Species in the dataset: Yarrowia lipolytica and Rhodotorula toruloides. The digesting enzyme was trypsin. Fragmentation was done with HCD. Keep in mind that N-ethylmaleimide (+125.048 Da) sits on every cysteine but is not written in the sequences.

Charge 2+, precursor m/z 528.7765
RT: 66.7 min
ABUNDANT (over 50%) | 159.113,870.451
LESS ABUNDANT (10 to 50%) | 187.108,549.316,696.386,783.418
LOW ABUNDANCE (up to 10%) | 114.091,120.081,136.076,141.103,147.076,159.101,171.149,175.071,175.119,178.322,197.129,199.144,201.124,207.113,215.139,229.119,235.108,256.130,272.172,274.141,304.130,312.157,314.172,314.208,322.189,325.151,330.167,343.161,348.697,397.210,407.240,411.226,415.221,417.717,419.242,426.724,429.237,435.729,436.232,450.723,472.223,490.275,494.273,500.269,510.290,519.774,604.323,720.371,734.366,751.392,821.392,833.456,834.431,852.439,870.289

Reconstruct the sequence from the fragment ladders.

Converting the precursor at m/z 528.7765 (2+) to neutral mass gives 1055.538 Da.

y ladder, read from the C-terminal end, beginning with water plus a proton (19.018):
y1 175.119: +156.101 = R
y2 322.189: +147.070 = F
y3 436.232: +114.043 = N
y4 549.316: +113.084 = L/I
y5 696.386: +147.070 = F
y6 783.418: +87.032 = S
y7 870.451: +87.033 = S
Taking the last y ion from MH+ leaves 186.09 = a gap (could be W, or S + V, in either order)

Beginning at a proton (1.007), read the b ions from the N-terminus:
b2 187.108: +186.101 = a gap (could be S + V, in either order)
b3 274.141: +87.033 = S

From these steps alone: (186.101 Da)SSFLNFR. Each L may be isoleucine.

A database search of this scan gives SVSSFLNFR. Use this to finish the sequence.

Gap 186.101 -> SV (186.100)
Whole peptide: calculated 1055.540 Da, measured 1055.538.

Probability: 99%
Ion assignments:
175.119  y(1)
322.189  y(2)
436.232  y(3)
549.316  y(4)
696.386  y(5)
348.697  y(5)^2+
783.418  y(6)
870.451  y(7)
435.729  y(7)^2+
187.108  b(2)
274.141  b(3)
852.439  y(7)-H2O
426.724  y(7)-H2O^2+
256.130  b(3)-H2O
343.161  b(4)-H2O
159.113  a(2)
519.774  precursor-H2O^2+
147.076  SS-CO internal
175.071  SS internal
207.113  SF-CO internal
235.108  SF internal
120.081  imm. F